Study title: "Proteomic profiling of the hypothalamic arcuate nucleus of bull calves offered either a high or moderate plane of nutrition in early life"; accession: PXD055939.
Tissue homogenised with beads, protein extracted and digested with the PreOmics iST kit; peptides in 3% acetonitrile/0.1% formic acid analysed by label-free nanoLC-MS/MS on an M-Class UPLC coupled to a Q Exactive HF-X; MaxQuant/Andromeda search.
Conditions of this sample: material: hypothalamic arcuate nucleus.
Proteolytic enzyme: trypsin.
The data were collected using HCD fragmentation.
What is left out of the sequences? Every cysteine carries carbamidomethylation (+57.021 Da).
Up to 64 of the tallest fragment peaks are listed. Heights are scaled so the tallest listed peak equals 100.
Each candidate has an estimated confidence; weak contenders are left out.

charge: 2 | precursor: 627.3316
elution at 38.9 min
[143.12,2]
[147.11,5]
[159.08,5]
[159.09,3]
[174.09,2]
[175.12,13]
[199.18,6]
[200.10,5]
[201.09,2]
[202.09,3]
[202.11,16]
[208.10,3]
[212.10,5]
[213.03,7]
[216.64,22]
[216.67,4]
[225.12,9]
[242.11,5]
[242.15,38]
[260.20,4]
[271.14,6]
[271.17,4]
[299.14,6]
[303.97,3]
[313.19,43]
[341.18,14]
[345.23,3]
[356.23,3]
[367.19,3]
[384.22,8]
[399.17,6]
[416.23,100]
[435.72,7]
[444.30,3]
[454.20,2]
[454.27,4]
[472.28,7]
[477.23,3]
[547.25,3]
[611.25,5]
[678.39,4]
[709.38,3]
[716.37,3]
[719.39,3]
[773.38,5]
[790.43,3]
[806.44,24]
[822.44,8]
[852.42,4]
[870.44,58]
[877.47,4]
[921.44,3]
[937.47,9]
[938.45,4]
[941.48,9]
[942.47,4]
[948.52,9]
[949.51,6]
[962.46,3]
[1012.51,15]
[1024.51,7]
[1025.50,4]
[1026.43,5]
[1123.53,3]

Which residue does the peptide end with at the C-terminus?
Lysine, K.

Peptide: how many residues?
It contains 12 residues.

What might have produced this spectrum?
LQAAPGPM(+15.99)PDLK - almost certain, 99%

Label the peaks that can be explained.
147.11 y1 +K, 260.20 y2 +L, 472.28 y4 +PD, 716.37 y6 +PM(+15.99), 773.38 y7 +G, 870.44 y8 +P, 435.72 y8++, 941.48 y9 +A, 1012.51 y10 +A, 242.15 b2 +LQ, 313.19 b3 +A, 384.22 b4 +A, 454.27 y4-H2O, 806.44 y8-CH4SO, 852.42 y8-H2O, 948.52 y10-CH4SO, 225.12 b2-NH3, 367.19 b4-NH3, 356.23 a4, 271.14 internal QAA, 399.17 internal PGPM(+15.99), 611.25 internal PGPM(+15.99)PD

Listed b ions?
b2, b3 and b4.

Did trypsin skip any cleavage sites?
No missed cleavages.